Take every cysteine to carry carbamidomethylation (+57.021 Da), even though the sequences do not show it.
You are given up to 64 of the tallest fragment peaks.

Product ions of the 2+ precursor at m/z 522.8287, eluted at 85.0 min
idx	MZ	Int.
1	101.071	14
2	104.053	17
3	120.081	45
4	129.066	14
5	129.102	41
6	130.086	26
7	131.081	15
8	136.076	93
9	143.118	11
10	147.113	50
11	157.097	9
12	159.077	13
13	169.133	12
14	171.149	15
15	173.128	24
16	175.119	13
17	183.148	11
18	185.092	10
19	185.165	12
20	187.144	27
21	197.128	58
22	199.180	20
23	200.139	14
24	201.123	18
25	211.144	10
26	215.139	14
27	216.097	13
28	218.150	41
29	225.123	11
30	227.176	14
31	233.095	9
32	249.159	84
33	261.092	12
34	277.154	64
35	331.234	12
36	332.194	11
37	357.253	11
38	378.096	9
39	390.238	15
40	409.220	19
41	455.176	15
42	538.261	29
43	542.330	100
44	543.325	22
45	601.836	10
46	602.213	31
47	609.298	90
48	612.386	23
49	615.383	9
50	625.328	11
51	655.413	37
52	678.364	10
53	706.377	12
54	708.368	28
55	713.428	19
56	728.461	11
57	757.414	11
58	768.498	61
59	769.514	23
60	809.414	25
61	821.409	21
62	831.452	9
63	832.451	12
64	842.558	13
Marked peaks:
147.113	y1+ +K
332.194	y4+ +AGG
542.330	y6+ +PL
655.413	y7+ +I
768.498	y8+ +I
277.154	b2+ +YL
390.238	b3+ +I
129.102	y1-H2O+
130.086	y1-NH3+
249.159	a2+
136.076	Imm-Y
Proposed peptide: YLIIPLAGGK
Posterior probability: 0.99
Lower-ranked matches: -
Modified residues: none
Molecular formula: C51H85N11O12
Mass error: +4.7 ppm
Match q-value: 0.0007
Order not shown by the fragments: Y1-L2, P5-L6, A7-G9
Looks chimeric with: QSVALSGLTVAESFR, charge 3, m/z 522.28; its peaks: y1+ 175.119, b2+ 216.097, y3+ 409.220, y4+ 538.261, y5+ 609.298, y6+ 708.368, y7+ 809.414

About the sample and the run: Peptides were produced with trypsin as the protease. Instrument: Orbitrap Exploris 480, HCD.